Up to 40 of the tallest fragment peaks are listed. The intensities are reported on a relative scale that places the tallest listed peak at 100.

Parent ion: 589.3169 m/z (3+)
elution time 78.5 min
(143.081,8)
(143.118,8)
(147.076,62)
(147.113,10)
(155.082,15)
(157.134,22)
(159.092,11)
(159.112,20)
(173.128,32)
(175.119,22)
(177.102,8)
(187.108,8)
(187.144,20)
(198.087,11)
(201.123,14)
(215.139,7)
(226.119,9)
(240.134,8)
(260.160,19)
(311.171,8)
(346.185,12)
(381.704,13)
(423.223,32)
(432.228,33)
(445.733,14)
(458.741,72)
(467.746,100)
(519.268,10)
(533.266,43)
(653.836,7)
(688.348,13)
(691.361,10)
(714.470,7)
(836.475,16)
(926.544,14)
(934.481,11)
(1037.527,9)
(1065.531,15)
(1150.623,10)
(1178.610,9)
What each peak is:
y1 147.076
y2 260.160
b6 691.361
b6^2 346.185
b7^2 381.704
b8^2 432.228
b9 934.481
b9^2 467.746
b10 1065.531
b10^2 533.266
b11 1178.610
b12^2 653.836
b8-H2O^2 423.223
b9-H2O^2 458.741
b13-H2O^2 688.348
a10 1037.527
int SL-CO 173.128
int SL 201.123
Candidate: QARPTHATAMLQSLLQ, probability 99%
Error: -0.9 ppm
Matched intensity: 66%
Source protein: Unconventional myosin-VI (MYO6, A0A9L0SQC2)
Location: 1279-1294
Organism: Equus caballus
Observed mass: 1764.929 Da
Order taken from the database: Q1-H6, S13-L14

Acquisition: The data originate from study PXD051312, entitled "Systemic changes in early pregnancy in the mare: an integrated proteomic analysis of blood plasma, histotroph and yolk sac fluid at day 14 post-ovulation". The sample was prepared from Equus caballus. Protein cleavage by trypsin. The experiment used HCD for fragmentation.